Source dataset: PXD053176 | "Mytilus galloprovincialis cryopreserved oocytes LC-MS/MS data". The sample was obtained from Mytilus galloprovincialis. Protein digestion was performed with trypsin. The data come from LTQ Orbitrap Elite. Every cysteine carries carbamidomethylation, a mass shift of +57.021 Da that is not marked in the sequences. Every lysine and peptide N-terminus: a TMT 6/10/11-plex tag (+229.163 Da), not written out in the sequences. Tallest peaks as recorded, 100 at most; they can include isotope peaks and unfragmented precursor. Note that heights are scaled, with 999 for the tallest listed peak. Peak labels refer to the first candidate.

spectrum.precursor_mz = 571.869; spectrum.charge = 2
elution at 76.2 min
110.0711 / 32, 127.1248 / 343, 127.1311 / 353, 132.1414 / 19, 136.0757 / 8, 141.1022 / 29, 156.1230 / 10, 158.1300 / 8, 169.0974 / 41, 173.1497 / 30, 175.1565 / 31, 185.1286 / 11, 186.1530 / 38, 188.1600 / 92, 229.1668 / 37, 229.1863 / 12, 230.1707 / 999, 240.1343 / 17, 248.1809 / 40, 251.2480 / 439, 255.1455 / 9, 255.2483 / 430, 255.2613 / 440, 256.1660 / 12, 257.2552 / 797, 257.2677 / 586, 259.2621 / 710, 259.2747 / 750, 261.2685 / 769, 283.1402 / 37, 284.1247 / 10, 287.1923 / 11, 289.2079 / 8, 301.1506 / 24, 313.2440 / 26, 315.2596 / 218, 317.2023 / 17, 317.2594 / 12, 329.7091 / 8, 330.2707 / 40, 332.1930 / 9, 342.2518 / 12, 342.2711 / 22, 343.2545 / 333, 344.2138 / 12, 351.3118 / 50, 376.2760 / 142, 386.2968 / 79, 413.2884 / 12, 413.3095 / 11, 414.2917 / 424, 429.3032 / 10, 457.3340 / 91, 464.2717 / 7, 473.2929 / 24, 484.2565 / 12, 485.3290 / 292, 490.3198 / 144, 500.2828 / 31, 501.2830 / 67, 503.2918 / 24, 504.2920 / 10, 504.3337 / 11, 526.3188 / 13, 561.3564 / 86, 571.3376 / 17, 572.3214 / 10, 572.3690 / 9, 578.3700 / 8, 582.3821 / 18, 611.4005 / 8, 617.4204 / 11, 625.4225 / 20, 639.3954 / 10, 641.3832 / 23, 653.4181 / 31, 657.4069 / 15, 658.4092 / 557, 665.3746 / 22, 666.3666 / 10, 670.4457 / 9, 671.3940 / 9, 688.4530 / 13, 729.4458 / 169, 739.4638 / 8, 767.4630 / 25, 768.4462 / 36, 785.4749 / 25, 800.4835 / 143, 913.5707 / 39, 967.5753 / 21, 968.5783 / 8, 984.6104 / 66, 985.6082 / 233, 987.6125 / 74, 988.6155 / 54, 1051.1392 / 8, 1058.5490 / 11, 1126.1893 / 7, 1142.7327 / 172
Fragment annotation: 376.2760: y1; 490.3198: y2; 561.3564: y3; 658.4092: y4; 329.7091: y4++; 729.4458: y5; 800.4835: y6; 343.2545: b1; 414.2917: b2; 485.3290: b3; 582.3821: b4; 653.4181: b5; 767.4630: b6; 473.2929: y2-NH3; 641.3832: y4-NH3; 315.2596: a1; 386.2968: a2; 457.3340: a3; 625.4225: a5; 739.4638: a6; 1142.7327: precursor; 240.1343: internal AAP; 283.1402: internal PAN; 230.1707: cleaved tag; 127.1248: reporter; 127.1311: reporter
Ranking:
* LAAPANK [firm]
Molecular formula: C46[13C]8H93N11[15N]2O13
Theoretical neutral mass: 1141.7225 Da
Source protein: Lysosomal alpha-glucosidase (MGAL_10B081831, A0A8B6C9R4)
Location: 828-834
Precursor neutral mass: 1141.723 Da
Order not fixed by the main ion series: none